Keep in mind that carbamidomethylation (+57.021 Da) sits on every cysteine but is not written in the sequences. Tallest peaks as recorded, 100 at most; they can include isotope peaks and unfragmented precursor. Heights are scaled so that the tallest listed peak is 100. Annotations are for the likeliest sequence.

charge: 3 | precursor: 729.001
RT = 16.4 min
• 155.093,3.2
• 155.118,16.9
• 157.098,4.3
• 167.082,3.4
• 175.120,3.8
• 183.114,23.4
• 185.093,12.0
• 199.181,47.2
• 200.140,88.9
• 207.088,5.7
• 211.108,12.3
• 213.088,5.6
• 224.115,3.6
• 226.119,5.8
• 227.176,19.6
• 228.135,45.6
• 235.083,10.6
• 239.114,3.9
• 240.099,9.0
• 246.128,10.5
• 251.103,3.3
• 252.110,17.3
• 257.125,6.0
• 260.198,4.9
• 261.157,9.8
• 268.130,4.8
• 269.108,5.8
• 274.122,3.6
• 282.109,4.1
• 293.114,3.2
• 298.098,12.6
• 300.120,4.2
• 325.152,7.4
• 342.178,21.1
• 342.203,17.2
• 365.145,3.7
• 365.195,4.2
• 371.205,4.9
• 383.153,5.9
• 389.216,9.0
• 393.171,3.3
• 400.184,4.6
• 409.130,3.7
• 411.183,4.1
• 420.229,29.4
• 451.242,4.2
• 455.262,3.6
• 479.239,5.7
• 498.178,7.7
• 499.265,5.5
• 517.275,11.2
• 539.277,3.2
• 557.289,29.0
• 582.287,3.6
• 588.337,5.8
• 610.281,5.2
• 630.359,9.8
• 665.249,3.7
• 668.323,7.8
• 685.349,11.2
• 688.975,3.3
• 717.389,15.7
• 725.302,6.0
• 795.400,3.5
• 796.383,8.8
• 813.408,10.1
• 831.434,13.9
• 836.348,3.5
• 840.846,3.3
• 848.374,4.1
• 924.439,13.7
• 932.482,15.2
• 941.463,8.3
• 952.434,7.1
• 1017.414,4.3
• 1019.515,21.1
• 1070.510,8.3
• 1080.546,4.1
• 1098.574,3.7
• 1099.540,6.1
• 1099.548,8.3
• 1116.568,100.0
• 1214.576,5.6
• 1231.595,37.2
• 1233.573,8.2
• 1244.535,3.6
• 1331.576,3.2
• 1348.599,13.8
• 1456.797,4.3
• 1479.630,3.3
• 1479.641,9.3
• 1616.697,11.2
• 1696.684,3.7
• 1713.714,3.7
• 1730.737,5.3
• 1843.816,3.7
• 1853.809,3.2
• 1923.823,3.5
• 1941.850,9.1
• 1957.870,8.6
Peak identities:
260.198,y2
420.229,y3
557.289,y4
685.349,y5
813.408,y6
941.463,y7
1070.510,y8
1233.573,y9
1348.599,y10
1479.630,y11
1616.697,y12
1730.737,y13
1843.816,y14
1957.870,y15
228.135,b2
342.178,b3
455.262,b4
952.434,b8
1244.535,b10
539.277,y4-H2O
668.323,y5-NH3
796.383,y6-NH3
924.439,y7-NH3
1331.576,y10-NH3
1713.714,y13-NH3
211.108,b2-NH3
325.152,b3-NH3
200.140,a2
365.195,internal INH
383.153,internal NHM
411.183,internal HCI
479.239,internal NINH
498.178,internal NHMD
What it could be:
#1 NLNINHMDYEQQQHCIK, near certain
Calculated mass: 2183.9841 Da
Share of listed intensity explained: 39%
Cleavages seen: 14 of 16
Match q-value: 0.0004
Observed mass: 2183.981 Da

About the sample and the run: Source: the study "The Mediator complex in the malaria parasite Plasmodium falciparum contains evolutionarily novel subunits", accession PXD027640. Material from Plasmodium falciparum 3D7 was analysed. The study asks whether Plasmodium falciparum has a Mediator complex. It identifies interaction partners of the conserved Mediator subunit PfMed31 by co-immunoprecipitation of HA-tagged PfMed31 from parasites, followed by mass spectrometry. Only one pull-down run is deposited. Recorded for this sample: strain: 3D7; genotype: PfMed31 HA-tagged; treatment: bait: PfMed31-HA. Digested with trypsin. The instrument was Q Exactive.